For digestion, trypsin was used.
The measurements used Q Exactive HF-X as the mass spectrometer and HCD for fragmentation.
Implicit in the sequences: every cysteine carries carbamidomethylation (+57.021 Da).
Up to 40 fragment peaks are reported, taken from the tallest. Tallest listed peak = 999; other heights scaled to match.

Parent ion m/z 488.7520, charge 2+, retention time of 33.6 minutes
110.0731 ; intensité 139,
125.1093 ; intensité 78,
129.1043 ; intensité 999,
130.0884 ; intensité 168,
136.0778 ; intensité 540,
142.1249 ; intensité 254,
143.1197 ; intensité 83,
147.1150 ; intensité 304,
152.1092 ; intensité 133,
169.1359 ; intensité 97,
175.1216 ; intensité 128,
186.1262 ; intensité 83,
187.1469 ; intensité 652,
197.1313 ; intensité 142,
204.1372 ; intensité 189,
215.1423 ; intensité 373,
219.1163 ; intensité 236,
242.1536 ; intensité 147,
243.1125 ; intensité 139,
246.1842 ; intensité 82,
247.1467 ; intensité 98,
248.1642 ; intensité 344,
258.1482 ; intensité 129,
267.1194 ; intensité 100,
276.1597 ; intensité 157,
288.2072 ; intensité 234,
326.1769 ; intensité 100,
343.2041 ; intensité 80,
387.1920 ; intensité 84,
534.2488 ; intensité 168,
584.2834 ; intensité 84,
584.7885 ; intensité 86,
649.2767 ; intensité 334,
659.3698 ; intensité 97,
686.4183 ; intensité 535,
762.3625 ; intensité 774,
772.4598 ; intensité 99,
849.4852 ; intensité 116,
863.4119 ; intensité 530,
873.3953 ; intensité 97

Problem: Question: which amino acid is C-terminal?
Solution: K (lysine).

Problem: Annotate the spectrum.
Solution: 129.1043 = y1-H2O, 130.0884 = y1-NH3, 147.1150 = y1, 187.1469 = a2, 197.1313 = b2-H2O, 215.1423 = b2, 258.1482 = y2-H2O, 276.1597 = y2, 387.1920 = y3-H2O, 534.2488 = y4, 649.2767 = y5, 762.3625 = y6, 863.4119 = y7

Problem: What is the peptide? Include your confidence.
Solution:
1) LTLDEEEK, secure

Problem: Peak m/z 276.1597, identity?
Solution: The peak at m/z 276.1597 belongs to y2, i.e. the last 2 residues (EK), charge 1+.

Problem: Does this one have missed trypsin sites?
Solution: None present.

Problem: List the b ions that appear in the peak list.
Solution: b2.